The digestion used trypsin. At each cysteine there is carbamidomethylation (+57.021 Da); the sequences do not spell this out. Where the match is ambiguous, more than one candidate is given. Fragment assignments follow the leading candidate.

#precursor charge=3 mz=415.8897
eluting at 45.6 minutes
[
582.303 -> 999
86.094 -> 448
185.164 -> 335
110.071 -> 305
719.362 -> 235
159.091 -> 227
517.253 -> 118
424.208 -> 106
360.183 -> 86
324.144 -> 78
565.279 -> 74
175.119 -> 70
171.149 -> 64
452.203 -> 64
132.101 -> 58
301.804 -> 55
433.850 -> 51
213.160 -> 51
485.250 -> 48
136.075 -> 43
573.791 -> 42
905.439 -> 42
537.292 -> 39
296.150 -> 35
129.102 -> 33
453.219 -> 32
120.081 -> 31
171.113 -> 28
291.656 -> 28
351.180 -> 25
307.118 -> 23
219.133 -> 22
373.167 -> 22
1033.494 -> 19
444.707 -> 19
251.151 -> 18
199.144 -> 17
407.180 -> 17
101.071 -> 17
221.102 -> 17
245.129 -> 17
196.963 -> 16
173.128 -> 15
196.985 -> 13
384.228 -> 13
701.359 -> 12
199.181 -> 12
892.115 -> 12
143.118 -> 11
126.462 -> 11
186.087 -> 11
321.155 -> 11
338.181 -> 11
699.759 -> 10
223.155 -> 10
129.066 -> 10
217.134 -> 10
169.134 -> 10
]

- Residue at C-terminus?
  Arginine, symbol R.

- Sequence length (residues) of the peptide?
  It has 10 residues.

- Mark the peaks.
  175.119: y1
338.181: y2
485.250: y3
582.303: y4
291.656: y4++
719.362: y5
360.183: y5++
905.439: y6
453.219: y6++
1033.494: y8
517.253: y8++
573.791: y9++
213.160: b2
321.155: y2-NH3
565.279: y4-NH3
444.707: y6-NH3++
185.164: a2
101.071: internal-GA-CO
129.066: internal-GA
143.118: internal-LG-CO
171.113: internal-LG
217.134: internal-PF-CO
245.129: internal-PF
296.150: internal-WH-CO
324.144: internal-WH
452.203: internal-GAWH
86.094: imm L/I
110.071: imm H
120.081: imm F
136.075: imm Y
159.091: imm W

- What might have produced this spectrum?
  VLGAWHPFYR 99%

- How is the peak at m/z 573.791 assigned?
  At m/z 573.791 the ion is y9++, which denotes the last 9 residues (LGAWHPFYR), charge 2+.

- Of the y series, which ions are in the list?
  y1, y2, y3, y4, y5, y6, y8 and y9.

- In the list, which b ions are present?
  b2.